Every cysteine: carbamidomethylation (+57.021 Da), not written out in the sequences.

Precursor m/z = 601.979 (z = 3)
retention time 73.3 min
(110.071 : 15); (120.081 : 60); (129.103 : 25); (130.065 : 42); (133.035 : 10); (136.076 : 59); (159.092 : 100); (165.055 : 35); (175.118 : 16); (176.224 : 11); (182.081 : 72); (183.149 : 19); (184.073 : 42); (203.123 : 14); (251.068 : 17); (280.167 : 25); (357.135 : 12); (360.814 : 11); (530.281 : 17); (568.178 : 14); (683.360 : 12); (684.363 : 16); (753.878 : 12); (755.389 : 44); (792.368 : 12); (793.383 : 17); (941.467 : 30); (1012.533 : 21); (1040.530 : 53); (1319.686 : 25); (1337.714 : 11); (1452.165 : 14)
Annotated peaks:
136.076  immonium Y
159.092  immonium W
182.081  y1
530.281  b4
753.878  b12-17(2+)
755.389  b6
941.467  b7
1040.530  b8
1319.686  b11-18
1337.714  b11
Sequence: LRMEPQWVPISWVY - high, 90%
Mods: none
Formula: C87H126N20O20S
Calculated monoisotopic mass: 1802.9178 Da
Matched intensity: 48%
Cleavages seen: 6 of 13
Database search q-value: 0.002
Order not fixed by the main ion series: L1-E4, P5-Q6, P9-S11, W12-V13

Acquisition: The study's record names Homo sapiens and Mus musculus. Sample details: strain: C57BL/6; material: cerebellum; genotype: wild type; extract: whole tissue lysate (8 M urea); method: Orbitrap Exploris 480. Digest: trypsin. Dissociation method: HCD.